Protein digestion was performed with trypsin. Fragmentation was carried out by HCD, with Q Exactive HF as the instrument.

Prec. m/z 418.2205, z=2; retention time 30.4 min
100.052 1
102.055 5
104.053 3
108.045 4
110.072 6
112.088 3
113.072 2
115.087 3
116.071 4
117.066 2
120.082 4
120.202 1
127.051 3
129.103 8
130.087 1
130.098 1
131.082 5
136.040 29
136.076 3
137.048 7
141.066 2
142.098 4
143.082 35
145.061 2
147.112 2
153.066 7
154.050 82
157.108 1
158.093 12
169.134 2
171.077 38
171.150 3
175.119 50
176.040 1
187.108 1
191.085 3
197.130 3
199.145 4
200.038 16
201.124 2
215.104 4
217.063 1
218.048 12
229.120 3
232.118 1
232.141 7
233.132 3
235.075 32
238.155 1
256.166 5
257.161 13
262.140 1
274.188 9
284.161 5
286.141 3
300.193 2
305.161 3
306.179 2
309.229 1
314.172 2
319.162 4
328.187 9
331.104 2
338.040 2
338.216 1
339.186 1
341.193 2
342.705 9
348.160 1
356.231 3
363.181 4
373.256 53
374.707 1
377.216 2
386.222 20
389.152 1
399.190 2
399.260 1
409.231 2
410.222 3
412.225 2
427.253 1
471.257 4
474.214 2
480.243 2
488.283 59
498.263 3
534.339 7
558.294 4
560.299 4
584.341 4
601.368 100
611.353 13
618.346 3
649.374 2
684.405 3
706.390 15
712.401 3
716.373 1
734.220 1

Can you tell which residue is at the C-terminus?
R, arginine.

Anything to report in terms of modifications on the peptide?
Yep: oxidation on M2.

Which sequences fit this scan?
SM[Oxidation]LDVVR (0.99)

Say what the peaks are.
imm M 104.053
imm R-NH3 112.088
y1-H2O 157.108
y1-NH3 158.093
b2-CH4SO 171.077
VV-CO internal 171.150
y1 175.119
DV-CO internal 187.108
VV internal 199.145
LD-CO internal 201.124
DV internal 215.104
b2-H2O 217.063
LD internal 229.120
b2 235.075
y2-NH3 257.161
y2 274.188
b3-CH4SO 284.161
DVV internal 314.172
LDV internal 328.187
y6-CH4SO++ 342.705
b3 348.160
y3-NH3 356.231
y3 373.256
y6++ 374.707
prec-CH4SO++ 386.222
b4-CH4SO 399.190
LDVV internal 427.253
y4-NH3 471.257
y4 488.283
y5-NH3 584.341
y5 601.368
y6-CH4SO 684.405